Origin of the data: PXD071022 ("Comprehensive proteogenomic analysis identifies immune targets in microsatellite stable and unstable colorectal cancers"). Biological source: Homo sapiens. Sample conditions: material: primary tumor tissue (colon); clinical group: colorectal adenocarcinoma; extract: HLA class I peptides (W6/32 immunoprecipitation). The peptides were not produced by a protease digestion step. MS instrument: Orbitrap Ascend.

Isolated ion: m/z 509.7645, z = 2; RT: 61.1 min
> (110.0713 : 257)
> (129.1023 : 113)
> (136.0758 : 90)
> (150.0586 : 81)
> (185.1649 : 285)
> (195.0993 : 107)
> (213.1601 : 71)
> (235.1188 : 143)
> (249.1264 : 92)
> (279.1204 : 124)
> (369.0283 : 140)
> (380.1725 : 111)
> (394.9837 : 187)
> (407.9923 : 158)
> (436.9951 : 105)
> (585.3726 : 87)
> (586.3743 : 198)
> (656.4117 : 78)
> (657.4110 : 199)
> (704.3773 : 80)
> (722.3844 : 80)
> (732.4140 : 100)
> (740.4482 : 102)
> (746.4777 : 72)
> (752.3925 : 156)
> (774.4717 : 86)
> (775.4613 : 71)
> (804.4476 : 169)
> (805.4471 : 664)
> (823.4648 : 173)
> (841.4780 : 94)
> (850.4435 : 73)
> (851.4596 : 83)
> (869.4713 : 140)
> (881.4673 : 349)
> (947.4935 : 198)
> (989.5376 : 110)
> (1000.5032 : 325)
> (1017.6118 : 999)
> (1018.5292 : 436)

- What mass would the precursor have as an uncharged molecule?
  1017.514 Da, which is the difference m/z − 1.00728 multiplied by 2.

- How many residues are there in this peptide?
  Number of residues: 8.

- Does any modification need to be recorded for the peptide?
  No, none.

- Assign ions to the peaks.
  y1 +M (150.0586); y2 +V (249.1264); y3 +M (380.1725); y7 (881.4673); b2 +HP (235.1188); b7 (869.4713); b6-H2O (752.3925); b7-H2O (851.4596); a7 (841.4780); precursor (1018.5292); int PYIKMV (732.4140); H immonium (110.0713); Y immonium (136.0758)

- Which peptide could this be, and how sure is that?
  HPYIKMVM
Reliability: firm